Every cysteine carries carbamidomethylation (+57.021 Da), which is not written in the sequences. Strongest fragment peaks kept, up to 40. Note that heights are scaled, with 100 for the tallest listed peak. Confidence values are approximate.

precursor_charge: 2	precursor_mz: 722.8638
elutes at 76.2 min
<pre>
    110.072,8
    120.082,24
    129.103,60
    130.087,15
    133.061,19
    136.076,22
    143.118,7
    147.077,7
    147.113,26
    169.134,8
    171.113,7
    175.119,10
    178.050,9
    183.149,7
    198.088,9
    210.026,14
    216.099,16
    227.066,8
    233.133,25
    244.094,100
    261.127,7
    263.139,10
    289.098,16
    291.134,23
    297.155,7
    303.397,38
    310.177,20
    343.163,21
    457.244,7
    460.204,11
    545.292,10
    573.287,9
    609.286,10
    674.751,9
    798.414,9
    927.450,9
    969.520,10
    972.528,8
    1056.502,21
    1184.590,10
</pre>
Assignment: M(+15.99)LKEEGVNAFYK
Confidence: 99%
Other candidates: none in contention
PTMs: oxidation on M1; Formula: C65H101N15O20S; Monoisotopic mass: 1443.7068 Da; Precursor error: +4.3 ppm; Bonds covered: 7 of 11; From protein: Phosphate carrier protein, mitochondrial (Mpcp2, Q9XZE4); Residues: 204-215; Taxon: Drosophila melanogaster; Observed mass: 1443.713 Da
Identified fragments: 120.082 (imm(F)); 129.103 (y1-H2O); 130.087 (y1-NH3); 136.076 (imm(Y)); 147.113 (y1); 233.133 (a2); 261.127 (b2); 310.177 (y2); 457.244 (y3); 798.414 (y7); 927.450 (y8); 1056.502 (y9); 1184.590 (y10)

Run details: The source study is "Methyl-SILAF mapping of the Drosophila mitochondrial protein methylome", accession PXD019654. Species: Drosophila melanogaster. Proteolysis: trypsin. Tandem mass spectra were obtained by HCD.